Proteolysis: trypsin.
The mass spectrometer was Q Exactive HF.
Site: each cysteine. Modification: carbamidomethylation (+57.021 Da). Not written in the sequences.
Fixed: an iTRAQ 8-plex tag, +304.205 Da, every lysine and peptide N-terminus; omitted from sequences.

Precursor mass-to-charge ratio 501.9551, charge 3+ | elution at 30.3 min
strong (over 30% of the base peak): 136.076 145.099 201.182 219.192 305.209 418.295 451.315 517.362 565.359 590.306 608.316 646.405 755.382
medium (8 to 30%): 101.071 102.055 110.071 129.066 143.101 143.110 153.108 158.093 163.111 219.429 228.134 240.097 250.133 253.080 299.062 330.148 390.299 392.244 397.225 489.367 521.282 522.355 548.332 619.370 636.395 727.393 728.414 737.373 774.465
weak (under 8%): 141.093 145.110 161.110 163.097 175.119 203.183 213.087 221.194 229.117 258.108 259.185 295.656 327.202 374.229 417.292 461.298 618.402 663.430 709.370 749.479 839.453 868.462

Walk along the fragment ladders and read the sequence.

For the precursor at m/z 501.9551 in charge state 3+, the neutral mass is 1502.843 Da.

The y ions, taken from the C-terminus, build up from water plus a proton (19.018):
y1 451.315: +432.297 = K(+304.21)
y2 522.355: +71.040 = A
y3 636.395: +114.040 = N
y4 749.479: +113.084 = L/I
From the end of the y ladder to the whole peptide (MH+): 754.37 = a stretch of undetermined residues

b series read N-terminus first; origin at a proton (1.007):
b1 392.244: +391.237 = S with the terminal +304.21
b2 521.282: +129.038 = E
b3 608.316: +87.034 = S
b4 755.382: +147.066 = F
b5 868.462: +113.080 = L/I
Last b ion to MH+ minus water: 617.38 = a stretch of undetermined residues

Sequence matched: SESFINAK (theoretical mass 1502.855 Da). These steps cannot tell L from I.

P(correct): 99%
Annotation: 451.32 = y1, 522.36 = y2, 636.40 = y3, 749.48 = y4, 392.24 = b1, 521.28 = b2, 608.32 = b3, 755.38 = b4, 868.46 = b5, 619.37 = y3-NH3, 590.31 = b3-H2O, 737.37 = b4-H2O, 727.39 = a4, 102.06 = E immonium, 305.21 = whole tag